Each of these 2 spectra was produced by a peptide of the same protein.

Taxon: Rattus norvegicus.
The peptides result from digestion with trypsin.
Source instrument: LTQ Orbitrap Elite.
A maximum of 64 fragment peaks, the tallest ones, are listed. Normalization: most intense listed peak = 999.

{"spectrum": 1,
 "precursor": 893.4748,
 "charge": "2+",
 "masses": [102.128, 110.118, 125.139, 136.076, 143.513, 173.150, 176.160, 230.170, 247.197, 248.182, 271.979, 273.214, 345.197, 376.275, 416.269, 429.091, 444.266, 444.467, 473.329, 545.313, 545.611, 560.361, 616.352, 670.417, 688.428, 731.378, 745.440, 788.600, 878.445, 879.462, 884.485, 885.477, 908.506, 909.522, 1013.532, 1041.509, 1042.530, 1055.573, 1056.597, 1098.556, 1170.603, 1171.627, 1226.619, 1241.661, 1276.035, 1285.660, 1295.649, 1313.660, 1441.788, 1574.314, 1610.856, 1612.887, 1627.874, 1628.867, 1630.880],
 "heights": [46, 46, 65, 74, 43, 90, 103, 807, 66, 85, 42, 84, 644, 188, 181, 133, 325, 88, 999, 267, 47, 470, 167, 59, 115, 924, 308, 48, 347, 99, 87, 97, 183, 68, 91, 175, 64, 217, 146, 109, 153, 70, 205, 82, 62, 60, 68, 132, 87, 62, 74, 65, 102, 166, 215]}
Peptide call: (+229.16)-DVTADFYGQSPK(+229.16)
Confidence in the match: very high
Peaks accounted for: immonium Y = 136.076; intact tag = 230.170; b(1) = 345.197; y(1) = 376.275; a(2) = 416.269; b(2) = 444.266; y(2) = 473.329; b(3) = 545.313; y(3) = 560.361; b(4) = 616.352; b(5) = 731.378; y(5) = 745.440; b(6) = 878.445; y(6) = 908.506; b(7) = 1041.509; y(7) = 1055.573; y(8) = 1170.603

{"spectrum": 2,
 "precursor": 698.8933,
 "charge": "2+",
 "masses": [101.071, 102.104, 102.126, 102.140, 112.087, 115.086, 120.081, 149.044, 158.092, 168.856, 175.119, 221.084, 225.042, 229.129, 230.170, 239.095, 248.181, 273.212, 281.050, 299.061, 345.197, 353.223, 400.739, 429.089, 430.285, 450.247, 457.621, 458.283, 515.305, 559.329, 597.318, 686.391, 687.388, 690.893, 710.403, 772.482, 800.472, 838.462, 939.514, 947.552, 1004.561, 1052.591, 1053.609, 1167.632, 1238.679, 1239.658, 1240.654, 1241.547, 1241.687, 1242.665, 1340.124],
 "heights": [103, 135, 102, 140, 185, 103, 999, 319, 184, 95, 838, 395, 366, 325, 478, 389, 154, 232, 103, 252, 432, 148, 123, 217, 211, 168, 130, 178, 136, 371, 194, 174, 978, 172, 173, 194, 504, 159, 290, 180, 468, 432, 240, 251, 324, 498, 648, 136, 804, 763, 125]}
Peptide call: (+229.16)-DLTQLFGFAR
Confidence in the match: very high
Peaks accounted for: immonium Q = 101.071; immonium R-17 = 112.087; immonium F = 120.081; y(1)-17 = 158.092; y(1) = 175.119; y(2)-17 = 229.129; intact tag = 230.170; b(1) = 345.197; a(2) = 430.285; y(4) = 450.247; b(2) = 458.283; b(3) = 559.329; y(5) = 597.318; b(4) = 687.388; y(6) = 710.403; a(5) = 772.482; b(5) = 800.472; y(7) = 838.462; y(8) = 939.514; b(6) = 947.552; b(7) = 1004.561; y(9) = 1052.591

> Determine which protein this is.
Dipeptidyl peptidase 2 (Dpp7, Q9EPB1).

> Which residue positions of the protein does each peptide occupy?
DVTADFYGQSPK (214-225), DLTQLFGFAR (264-273).

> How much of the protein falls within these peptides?
Residues covered: 22; residues in the protein: 500; coverage: 4%.